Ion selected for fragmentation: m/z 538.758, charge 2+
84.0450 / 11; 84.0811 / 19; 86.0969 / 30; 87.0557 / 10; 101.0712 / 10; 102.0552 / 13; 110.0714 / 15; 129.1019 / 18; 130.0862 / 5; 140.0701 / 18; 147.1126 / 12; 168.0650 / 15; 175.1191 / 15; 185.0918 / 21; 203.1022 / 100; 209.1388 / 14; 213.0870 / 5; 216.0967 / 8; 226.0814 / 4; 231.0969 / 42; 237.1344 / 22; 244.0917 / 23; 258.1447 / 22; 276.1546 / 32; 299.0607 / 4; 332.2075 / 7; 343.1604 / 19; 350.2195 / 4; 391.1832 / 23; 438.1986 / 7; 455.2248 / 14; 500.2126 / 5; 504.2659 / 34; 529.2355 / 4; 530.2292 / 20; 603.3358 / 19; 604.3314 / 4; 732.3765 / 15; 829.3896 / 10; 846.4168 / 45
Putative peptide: TENEVLDEK (0.99)
PTMs: none
Formula: C44H73N11O20
Share of listed intensity explained: 72%
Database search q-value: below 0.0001
Species: Saccharomyces cerevisiae
Explained peaks:
203.10	a2
846.42	y7
231.10	b2
504.27	y4
276.15	y2
86.10	Imm-L/I
391.18	y3
244.09	internal EN
258.14	y2-H2O
603.34	y5
343.16	internal NEV
84.08	Imm-K-NH3
129.10	y1-H2O
732.38	y6
102.06	Imm-E
147.11	y1
84.05	Imm-E-H2O
829.39	y7-NH3
87.06	Imm-N
216.10	internal EN-CO
213.09	b2-H2O
130.09	y1-NH3
226.08	internal EN-H2O

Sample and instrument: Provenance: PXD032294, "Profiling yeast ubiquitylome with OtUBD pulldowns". The sample originates from Saccharomyces cerevisiae. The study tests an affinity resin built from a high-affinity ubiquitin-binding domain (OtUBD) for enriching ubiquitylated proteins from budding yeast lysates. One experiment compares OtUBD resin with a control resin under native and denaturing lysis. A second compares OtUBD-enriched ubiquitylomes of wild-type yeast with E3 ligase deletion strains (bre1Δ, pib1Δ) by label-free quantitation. Sample details: material: whole cell lysate, affinity pulldown eluate; medium: YPD; time: mid-exponential phase. The enzyme used for digestion was trypsin. MS/MS acquired on Q Exactive.